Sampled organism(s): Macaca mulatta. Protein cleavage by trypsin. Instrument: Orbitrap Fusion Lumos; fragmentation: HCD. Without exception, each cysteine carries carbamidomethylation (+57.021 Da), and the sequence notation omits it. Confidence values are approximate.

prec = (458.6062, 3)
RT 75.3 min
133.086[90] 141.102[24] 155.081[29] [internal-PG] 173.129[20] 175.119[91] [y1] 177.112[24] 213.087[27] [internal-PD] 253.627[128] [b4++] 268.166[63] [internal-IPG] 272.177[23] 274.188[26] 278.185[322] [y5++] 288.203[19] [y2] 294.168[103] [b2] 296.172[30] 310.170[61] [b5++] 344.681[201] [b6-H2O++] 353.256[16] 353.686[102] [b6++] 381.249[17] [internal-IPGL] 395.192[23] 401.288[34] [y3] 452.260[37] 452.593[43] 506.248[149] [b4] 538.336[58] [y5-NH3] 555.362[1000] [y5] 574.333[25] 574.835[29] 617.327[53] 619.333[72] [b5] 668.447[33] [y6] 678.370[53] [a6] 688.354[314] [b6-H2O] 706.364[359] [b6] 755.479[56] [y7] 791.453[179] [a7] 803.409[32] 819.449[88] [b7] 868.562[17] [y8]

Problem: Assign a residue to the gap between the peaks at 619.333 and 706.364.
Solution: The peaks are 87.031 apart, matching serine (S) with residue mass 87.032.

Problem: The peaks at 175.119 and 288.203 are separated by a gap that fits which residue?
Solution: Difference 113.084, in line with leucine or isoleucine (L/I) (residue mass 113.084).

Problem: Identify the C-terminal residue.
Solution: Arginine, symbol R.

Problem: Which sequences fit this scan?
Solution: RHPDLSIPGLLR (near certain)

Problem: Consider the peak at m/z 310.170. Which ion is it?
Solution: For m/z 310.170, the assignment is b5++: the first 5 residues (RHPDL), charge 2+.

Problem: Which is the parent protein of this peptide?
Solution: Afamin (AFM, A0A5F7ZHW4), residues 361 to 372; the same sequence is also encoded elsewhere (other genes: 1).

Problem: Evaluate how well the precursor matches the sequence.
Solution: The calculated value is m/z 458.6052, and the resulting error is +2.1 ppm.